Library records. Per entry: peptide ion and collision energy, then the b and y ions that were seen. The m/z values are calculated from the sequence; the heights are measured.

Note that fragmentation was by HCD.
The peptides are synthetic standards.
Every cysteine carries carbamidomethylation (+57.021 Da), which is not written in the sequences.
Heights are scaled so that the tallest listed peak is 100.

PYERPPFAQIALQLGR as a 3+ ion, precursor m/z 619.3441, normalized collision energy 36
175.119 13 y1
232.140 9 y2
261.123 8 b2
322.164 10 b5²⁺
345.224 15 y3
370.690 6 b6²⁺
390.166 1 b3
444.224 13 b7²⁺
473.283 26 y4
479.743 16 b8²⁺
543.772 26 b9²⁺
546.267 16 b4
586.367 49 y5
600.314 4 b10²⁺
607.356 1 y11²⁺
635.833 1 b11²⁺
643.320 2 b5
655.883 12 y12²⁺
657.404 100 y6
733.933 10 y13²⁺
770.488 46 y7
798.454 41 y14²⁺
879.986 62 y15²⁺
887.441 15 b7
898.547 14 y8
958.478 33 b8
969.584 10 y9
1086.537 40 b9
1116.652 1 y10
1199.621 1 b10
1270.658 2 b11
1310.758 11 y12

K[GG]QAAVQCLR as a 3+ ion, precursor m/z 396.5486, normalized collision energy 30
175.119 35 y1
186.106 2 b2²⁺
221.624 5 b3²⁺
224.620 3 y3²⁺
257.143 2 b4²⁺
288.203 22 y2
306.677 2 b5²⁺
338.184 3 y5²⁺
371.204 20 b2
442.241 43 b3
448.234 81 y3
513.278 73 b4
576.292 100 y4
612.346 18 b5
675.361 33 y5
746.398 11 y6
817.435 8 y7

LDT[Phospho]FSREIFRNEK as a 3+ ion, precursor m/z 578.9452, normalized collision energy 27
147.113 21 y1
229.118 51 b2
347.188 6 y5²⁺
403.730 20 y6²⁺
410.132 27 b3
465.192 6 b7²⁺
589.817 56 y9²⁺
663.352 94 y10²⁺
693.368 24 y5
753.859 59 y11²⁺
794.861 41 b12²⁺
811.372 100 y12²⁺
929.376 12 b7

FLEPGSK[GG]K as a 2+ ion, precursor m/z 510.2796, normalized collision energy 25
261.160 51 b2
315.682 8 y5²⁺
380.203 5 y6²⁺
390.202 27 b3
436.745 2 y7²⁺
476.283 1 y3
533.304 3 y4
630.357 100 y5
759.400 32 y6
872.484 2 y7